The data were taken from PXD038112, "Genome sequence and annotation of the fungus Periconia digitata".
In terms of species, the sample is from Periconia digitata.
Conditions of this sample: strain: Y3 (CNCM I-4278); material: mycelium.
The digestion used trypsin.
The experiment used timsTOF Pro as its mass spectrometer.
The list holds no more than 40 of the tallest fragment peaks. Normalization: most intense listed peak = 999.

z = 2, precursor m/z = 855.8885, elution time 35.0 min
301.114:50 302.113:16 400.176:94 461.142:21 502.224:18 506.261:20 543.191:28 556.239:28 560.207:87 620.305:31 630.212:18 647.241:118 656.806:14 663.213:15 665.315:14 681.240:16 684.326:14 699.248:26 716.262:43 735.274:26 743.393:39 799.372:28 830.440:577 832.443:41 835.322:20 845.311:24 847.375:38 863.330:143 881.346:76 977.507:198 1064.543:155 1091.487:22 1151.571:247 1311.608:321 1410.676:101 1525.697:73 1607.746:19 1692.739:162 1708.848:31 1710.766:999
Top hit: NADVC(+57.02)SSFPLNDMLK [99%]
Molecular formula: C72H115N19O25S2 | Calculated monoisotopic mass: 1709.7753 Da | Matched intensity: 86% | Cleavages seen: 9 of 14 | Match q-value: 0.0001 | Source protein: Mannose-1-phosphate guanyltransferase (PDIGIT_LOCUS3410, A0A9W4U8L5) | Protein positions: 202-216 | Organism: Periconia digitata | Order taken from the database: N1-A2, P9-L10, D12-K15
Matched peaks: 301.114 is b3 | 400.176 is b4 | 506.261 is y4 | 543.191 is b5-NH3 | 560.207 is b5 | 620.305 is y5 | 630.212 is b6-NH3 | 647.241 is b6 | 716.262 is b7-H2O | 830.440 is y7 | 847.375 is precursor-NH3^2 | 863.330 is b8-H2O | 881.346 is b8 | 977.507 is y8 | 1064.543 is y9 | 1091.487 is b10 | 1151.571 is y10 | 1311.608 is y11 | 1410.676 is y12 | 1525.697 is y13 | 1710.766 is precursor